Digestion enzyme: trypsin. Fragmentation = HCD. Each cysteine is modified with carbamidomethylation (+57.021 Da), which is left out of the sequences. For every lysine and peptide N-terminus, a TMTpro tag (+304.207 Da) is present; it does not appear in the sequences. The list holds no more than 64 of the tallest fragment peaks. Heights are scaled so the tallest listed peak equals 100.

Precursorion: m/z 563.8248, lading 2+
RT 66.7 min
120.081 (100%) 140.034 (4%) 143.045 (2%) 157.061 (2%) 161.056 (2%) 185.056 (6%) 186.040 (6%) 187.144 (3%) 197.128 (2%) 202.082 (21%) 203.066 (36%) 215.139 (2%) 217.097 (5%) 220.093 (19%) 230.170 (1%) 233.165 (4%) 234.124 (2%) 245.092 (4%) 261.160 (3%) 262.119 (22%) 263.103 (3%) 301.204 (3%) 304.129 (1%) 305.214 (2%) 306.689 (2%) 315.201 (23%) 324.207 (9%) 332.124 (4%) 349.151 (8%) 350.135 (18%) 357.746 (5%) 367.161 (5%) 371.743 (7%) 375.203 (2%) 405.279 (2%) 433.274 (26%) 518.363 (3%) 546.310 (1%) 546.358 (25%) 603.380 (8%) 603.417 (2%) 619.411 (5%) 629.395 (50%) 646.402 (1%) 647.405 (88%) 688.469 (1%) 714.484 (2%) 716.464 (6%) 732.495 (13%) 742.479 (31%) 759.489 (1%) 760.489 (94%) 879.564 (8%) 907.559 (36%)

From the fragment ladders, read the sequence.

Neutral precursor mass: 1125.635 Da, from m/z 563.8248 at charge 2+.

b series (read from the N-terminus; start 1.007, a proton):
b1 433.274: +432.267 = Q with the terminal +304.21
b2 546.358: +113.084 = L/I
b3 647.405: +101.047 = T
b4 760.489: +113.084 = L/I
b5 907.559: +147.070 = F
From the final b ion to the full peptide (MH+, water subtracted): 201.07 = possibly N + S (order not shown)

These steps get as far as QLTLF<gap 201.07>, leaving the gaps open. L = Leu or Ile.

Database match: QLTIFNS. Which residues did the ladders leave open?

NS weighs 201.075, for the gap of 201.07.
The whole peptide comes to 1125.635 Da, against 1125.635 measured.

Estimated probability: 0.95
Peak identities:
ion	m/z
immonium F	120.081
int LT-CO	187.144
int LT-H2O	197.128
y2-H2O	202.082
y2-NH3	203.066
int LT	215.139
y2	220.093
int IF-CO	233.165
int FN-CO	234.124
int IF	261.160
int FN	262.119
cleaved tag	305.214
y3-H2O	349.151
y3-NH3	350.135
y3	367.161
int IFN	375.203
a1	405.279
b1	433.274
a2	518.363
b2	546.358
a3	619.411
b3-H2O	629.395
b3	647.405
a4	732.495
b4-H2O	742.479
b4	760.489
a5	879.564
b5	907.559